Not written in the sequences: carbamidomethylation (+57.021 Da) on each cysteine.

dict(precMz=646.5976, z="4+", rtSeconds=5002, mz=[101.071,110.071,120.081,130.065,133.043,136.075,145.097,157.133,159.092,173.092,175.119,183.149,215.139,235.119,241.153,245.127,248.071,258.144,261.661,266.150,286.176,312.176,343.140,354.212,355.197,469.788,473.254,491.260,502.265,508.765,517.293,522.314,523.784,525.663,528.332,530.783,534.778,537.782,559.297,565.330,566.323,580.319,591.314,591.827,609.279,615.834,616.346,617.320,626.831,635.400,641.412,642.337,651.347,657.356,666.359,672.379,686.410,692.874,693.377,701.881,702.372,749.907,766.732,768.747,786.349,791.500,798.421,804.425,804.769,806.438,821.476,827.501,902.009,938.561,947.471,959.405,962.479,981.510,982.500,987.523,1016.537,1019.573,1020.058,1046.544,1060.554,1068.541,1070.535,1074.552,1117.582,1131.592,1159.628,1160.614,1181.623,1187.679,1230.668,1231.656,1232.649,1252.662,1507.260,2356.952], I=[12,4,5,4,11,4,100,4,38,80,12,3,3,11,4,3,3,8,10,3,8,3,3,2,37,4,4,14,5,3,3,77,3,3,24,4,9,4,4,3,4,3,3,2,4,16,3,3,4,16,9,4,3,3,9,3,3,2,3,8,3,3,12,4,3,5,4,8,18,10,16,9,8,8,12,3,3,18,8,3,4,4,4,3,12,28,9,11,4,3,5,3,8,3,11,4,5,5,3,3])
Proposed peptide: TALTCPHPLAGIVALSCWLPLHR
Confidence: very high, 99%
Formula: C117H187N33O29S2; Calculated mass: 2582.3614 Da; Precursor mass error: -0.0 ppm; Backbone bonds with an ion: 13 of 22; Protein: Acyl-protein thioesterase 2 (LYPLA2, O95372); Stretches of unproven order: T1-A2, T4-H7, P8-I12, P20-L21
Explained peaks:
- y1, 175.119
- y2, 312.176
- y4, 522.314
- y4²⁺, 261.661
- y5, 635.400
- y6, 821.476
- y7, 981.510
- y7²⁺, 491.260
- y8, 1068.541
- y8²⁺, 534.778
- y9, 1181.623
- y9²⁺, 591.314
- y10, 1252.662
- y10²⁺, 626.831
- y16²⁺, 902.009
- y20³⁺, 766.732
- y21³⁺, 804.425
- b2, 173.092
- b3, 286.176
- b12, 1232.649
- b13²⁺, 666.359
- b14²⁺, 701.881
- b13-H2O²⁺, 657.356
- b14-H2O²⁺, 692.874
- a2, 145.097
- prec-NH3⁴⁺, 642.337
- int LT, 215.139
- int PH, 235.119
- int SC, 248.071
- immonium H, 110.071
- immonium C(cam), 133.043
- immonium W, 159.092
- b14-H2O²⁺+i, 693.377

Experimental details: The specimen is from Homo sapiens. Conditions of this sample: strain: Jurkat; extract: K-GG peptide immunoprecipitation; method: SILAC triple labelling (light/medium/heavy), basic reversed-phase fractionation; fraction: basic reversed-phase fraction 8. How were the ions fragmented? By HCD.